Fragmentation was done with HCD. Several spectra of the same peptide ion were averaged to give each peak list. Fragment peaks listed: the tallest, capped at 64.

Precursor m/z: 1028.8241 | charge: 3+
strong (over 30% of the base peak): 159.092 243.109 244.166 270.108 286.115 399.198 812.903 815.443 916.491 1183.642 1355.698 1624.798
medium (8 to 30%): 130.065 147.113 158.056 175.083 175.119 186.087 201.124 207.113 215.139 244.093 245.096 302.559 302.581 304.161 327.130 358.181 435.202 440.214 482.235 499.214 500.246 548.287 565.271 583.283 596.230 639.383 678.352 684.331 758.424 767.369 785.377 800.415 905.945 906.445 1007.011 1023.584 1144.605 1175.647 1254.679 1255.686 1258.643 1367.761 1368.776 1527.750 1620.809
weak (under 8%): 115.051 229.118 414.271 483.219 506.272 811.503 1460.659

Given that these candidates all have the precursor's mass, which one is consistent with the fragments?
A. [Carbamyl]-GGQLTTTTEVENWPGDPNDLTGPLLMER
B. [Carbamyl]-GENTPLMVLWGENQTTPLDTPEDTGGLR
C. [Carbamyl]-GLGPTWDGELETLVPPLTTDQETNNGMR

Select A ([Carbamyl]-GGQLTTTTEVENWPGDPNDLTGPLLMER).

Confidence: 0.99
Explained peaks:
y12	1355.698
b3	286.115
y8	916.491
y15	1624.798
y7	815.443
y15++	812.903
b4	399.198
Imm-W	159.092
internal PGD	270.108
y1	175.119
b5	500.246
internal GQ	186.087
y3	435.202
y12++	678.352
internal DPN	327.130
b6-H2O	583.283
y6	758.424
internal PGDPND	596.230
b7-H2O	684.331
y10	1144.605
y4	548.287
y14	1527.750
y2	304.161
b2	158.056
y11	1258.643
y16++ 13C	906.445
internal EN	244.093
b5-H2O	482.235
internal PNDL	440.214
b8-H2O	785.377
internal EV-CO	201.124
y16++	905.945
internal LT	215.139
internal EV	229.118
b13	1460.659
b5-NH3	483.219